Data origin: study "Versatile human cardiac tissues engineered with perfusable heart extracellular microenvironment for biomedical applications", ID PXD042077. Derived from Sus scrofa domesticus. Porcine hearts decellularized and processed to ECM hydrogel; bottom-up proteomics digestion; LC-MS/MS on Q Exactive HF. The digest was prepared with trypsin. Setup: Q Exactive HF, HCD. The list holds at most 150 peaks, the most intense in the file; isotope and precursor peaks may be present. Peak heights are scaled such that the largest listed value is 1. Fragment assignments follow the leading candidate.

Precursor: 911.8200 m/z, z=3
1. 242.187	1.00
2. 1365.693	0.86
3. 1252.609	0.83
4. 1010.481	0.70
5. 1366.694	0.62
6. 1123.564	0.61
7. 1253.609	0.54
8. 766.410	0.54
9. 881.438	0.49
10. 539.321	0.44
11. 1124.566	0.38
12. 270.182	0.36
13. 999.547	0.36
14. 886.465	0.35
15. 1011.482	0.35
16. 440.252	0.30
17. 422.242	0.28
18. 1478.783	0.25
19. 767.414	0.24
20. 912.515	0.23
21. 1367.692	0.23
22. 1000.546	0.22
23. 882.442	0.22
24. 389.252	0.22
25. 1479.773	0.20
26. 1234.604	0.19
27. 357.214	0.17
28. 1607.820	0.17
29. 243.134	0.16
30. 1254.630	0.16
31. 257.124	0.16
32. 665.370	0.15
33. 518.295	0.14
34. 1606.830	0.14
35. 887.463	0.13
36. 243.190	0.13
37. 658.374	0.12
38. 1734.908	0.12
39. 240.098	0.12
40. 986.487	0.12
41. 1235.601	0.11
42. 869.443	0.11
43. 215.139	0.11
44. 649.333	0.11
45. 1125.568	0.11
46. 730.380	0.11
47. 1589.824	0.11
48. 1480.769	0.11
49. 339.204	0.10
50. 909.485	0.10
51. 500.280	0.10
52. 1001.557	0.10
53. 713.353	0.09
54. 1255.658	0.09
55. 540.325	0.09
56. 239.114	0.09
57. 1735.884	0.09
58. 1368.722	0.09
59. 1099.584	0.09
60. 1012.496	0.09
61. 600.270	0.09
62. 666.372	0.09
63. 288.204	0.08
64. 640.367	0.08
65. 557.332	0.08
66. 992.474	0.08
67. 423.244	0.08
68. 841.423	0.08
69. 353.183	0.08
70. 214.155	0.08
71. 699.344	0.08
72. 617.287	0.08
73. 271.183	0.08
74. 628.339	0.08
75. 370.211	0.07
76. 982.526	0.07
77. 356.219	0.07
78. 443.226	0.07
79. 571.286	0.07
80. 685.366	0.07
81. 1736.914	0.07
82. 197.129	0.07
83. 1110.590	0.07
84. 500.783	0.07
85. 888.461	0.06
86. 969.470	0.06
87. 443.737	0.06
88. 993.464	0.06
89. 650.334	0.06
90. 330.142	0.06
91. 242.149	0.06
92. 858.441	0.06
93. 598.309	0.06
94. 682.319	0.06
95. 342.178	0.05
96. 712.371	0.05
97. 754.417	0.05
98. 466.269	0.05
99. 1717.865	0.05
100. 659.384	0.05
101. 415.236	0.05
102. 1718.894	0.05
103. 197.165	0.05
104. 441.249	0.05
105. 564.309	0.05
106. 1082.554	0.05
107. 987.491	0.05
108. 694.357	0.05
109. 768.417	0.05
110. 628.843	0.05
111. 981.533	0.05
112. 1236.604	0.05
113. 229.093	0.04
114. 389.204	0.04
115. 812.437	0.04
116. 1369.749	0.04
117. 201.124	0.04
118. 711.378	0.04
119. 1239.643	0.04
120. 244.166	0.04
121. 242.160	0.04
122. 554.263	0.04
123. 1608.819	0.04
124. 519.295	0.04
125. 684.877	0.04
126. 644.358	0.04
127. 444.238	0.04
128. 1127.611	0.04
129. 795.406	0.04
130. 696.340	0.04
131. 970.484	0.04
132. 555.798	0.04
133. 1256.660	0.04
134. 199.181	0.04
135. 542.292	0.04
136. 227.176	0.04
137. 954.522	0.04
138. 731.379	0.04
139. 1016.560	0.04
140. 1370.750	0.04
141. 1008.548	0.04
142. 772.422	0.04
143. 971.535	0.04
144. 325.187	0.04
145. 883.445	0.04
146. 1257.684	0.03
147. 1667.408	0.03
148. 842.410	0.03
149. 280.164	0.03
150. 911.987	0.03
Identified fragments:
| m/z | ion |
|---|---|
| 197.129 | internal TL-18 |
| 199.181 | internal II-28 |
| 201.124 | internal IS |
| 214.155 | internal IQ-28 |
| 215.139 | internal TL |
| 227.176 | internal II |
| 229.093 | internal NN |
| 242.149 | internal IQ |
| 242.187 | a2 |
| 243.134 | internal IE |
| 243.190 | a2 M+1 |
| 257.124 | internal QQ |
| 270.182 | b2 |
| 271.183 | b2 M+1 |
| 288.204 | y2 |
| 330.142 | internal TNN |
| 339.204 | b3-18 |
| 342.178 | internal NNI |
| 356.219 | internal IIE |
| 357.214 | b3 |
| 370.211 | internal IQQ |
| 389.204 | internal STVT |
| 389.252 | y3 |
| 440.252 | b4-18 |
| 443.226 | internal TNNI |
| 500.280 | y4-18 |
| 518.295 | y4 |
| 519.295 | y4 M+1 |
| 539.321 | b5-18 |
| 540.325 | b5-18 M+1 |
| 557.332 | b5 |
| 640.367 | b6-18 |
| 658.374 | b6 |
| 665.370 | y5 |
| 666.372 | y5 M+1 |
| 754.417 | b7-18 |
| 766.410 | y6 |
| 767.414 | y6 M+1 |
| 768.417 | y6 M+2 |
| 772.422 | b7 |
| 795.406 | y13-17(2+) |
| 869.443 | b8-17 |
| 881.438 | y7 |
| 882.442 | y7 M+1 |
| 883.445 | y7 M+2 |
| 886.465 | b8 |
| 887.463 | b8 M+1 |
| 888.461 | b8 M+2 |
| 981.533 | b9-18 |
| 982.526 | b9-17 |
| 992.474 | y8-18 |
| 993.464 | y8-17 |
| 999.547 | b9 |
| 1000.546 | b9 M+1 |
| 1001.557 | b9 M+2 |
| 1010.481 | y8 |
| 1011.482 | y8 M+1 |
| 1110.590 | b10-17 |
| 1123.564 | y9 |
| 1124.566 | y9 M+1 |
| 1125.568 | y9 M+2 |
| 1127.611 | b10 |
| 1234.604 | y10-18 |
| 1235.601 | y10-18 M+1 |
| 1236.604 | y10-18 M+2 |
| 1252.609 | y10 |
| 1253.609 | y10 M+1 |
| 1255.658 | b11 |
| 1256.660 | b11 M+1 |
| 1365.693 | y11 |
| 1366.694 | y11 M+1 |
| 1367.692 | y11 M+2 |
| 1478.783 | y12 |
| 1589.824 | y13-17 |
| 1606.830 | y13 |
| 1607.820 | y13 M+1 |
| 1608.819 | y13 M+2 |
| 1717.865 | y14-17 |
| 1734.908 | y14 |
Call: [Carbamidomethyl]-VISTVTNNIQQIIEIEDTFETLR [very weak]